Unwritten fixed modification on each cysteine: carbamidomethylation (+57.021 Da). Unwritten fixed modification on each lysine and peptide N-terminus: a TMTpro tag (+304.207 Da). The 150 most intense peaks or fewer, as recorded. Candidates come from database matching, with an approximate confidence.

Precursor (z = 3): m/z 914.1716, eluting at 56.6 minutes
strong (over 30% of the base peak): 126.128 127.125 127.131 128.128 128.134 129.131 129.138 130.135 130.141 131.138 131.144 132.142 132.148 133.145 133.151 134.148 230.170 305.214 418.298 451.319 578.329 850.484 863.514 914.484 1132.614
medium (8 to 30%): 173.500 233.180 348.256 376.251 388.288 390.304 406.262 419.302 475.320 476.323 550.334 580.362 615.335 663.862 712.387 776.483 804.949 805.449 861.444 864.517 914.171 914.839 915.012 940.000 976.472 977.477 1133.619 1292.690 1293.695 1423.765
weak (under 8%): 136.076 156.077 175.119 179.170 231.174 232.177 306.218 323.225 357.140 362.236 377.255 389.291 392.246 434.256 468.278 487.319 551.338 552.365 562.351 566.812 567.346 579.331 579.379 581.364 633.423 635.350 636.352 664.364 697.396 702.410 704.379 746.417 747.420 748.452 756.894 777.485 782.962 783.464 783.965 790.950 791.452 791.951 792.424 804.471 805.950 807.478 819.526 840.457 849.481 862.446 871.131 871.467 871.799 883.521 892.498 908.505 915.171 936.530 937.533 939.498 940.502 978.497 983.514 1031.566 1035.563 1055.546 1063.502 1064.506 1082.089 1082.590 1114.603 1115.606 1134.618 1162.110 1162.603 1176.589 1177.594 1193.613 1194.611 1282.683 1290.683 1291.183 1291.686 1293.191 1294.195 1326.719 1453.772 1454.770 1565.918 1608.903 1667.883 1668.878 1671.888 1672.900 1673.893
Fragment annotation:
451.319	y1
580.362	y2
776.483	y4
863.514	y5
1035.563	y7
1132.614	y8
566.812	y8++
782.962	y9++
1082.089	y15++
1162.110	y16++
418.298	b1
578.329	b2
746.417	b4
861.444	b5
976.472	b6
1063.502	b7
1176.589	b8
1608.903	b9
804.949	b9++
939.498	b12++
562.351	y2-H2O
1114.603	y8-H2O
390.304	a1
550.334	a2
914.171	precursor+++
357.140	int. PGDS
633.423	int. SIK
702.410	int. KPGD
748.452	int. DSIK
305.214	cleaved tag
126.128	reporter ion
127.125	reporter ion
127.131	reporter ion
128.128	reporter ion
128.134	reporter ion
129.131	reporter ion
129.138	reporter ion
130.135	reporter ion
130.141	reporter ion
131.138	reporter ion
131.144	reporter ion
132.142	reporter ion
132.148	reporter ion
133.145	reporter ion
133.151	reporter ion
134.148	reporter ion
306.218	cleaved tag M+1
419.302	b1 M+1
551.338	a2 M+1
579.331	b2 M+1
581.364	y2 M+1
747.420	b4 M+1
777.485	y4 M+1
783.464	y9++ M+1
783.965	y9++ M+2
805.449	b9++ M+1
805.950	b9++ M+2
862.446	b5 M+1
864.517	y5 M+1
940.000	b12++ M+1
940.502	b12++ M+2
977.477	b6 M+1
1064.506	b7 M+1
1082.590	y15++ M+1
1115.606	y8-H2O M+1
1133.619	y8 M+1
1134.618	y8 M+2
1162.603	y16++ M+1
1177.594	b8 M+1
Best candidate: LCPADDSIKPGDSPVEK
Reliability: 0.99
Mods: only the fixed ones | Intensity explained: 73% | Cleavages seen: 13 of 16 | Species: Rattus norvegicus | Measured neutral mass: 2739.493 Da

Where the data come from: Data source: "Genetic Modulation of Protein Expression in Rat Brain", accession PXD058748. The material is from Rattus norvegicus. The sample: material: whole brain. The enzyme used for digestion was trypsin. The mass spectrometer used was Orbitrap Fusion, with HCD as the fragmentation method.